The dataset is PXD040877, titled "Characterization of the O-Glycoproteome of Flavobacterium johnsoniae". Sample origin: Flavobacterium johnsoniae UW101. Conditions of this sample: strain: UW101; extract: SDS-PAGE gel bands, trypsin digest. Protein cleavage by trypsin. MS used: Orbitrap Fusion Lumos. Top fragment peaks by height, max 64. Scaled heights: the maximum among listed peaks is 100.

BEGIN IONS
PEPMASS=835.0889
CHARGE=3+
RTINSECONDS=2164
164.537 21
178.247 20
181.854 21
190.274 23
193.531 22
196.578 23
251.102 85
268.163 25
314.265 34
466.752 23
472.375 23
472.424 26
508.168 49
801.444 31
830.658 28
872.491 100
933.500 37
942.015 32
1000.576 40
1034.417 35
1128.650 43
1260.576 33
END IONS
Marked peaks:
- 872.491: y8
- 1000.576: y9 +K
- 1128.650: y10 +Q
- 942.015: y16++
- 508.168: b4
- 1034.417: b8
- 1260.576: b10 +LI
- 933.500: y16-NH3++
- 251.102: a2
Peptide: DYNDIHFELIDQKGEIRNVGK
Confidence: 90%
Calculated monoisotopic mass: 2502.2503 Da; Error: -2.2 ppm; Matched intensity: 59%; Bond coverage: 7 of 20; Taxon: Flavobacterium johnsoniae; Precursor neutral mass: 2502.245 Da; Order taken from the database: D1-D4, H6-E8, G14-K21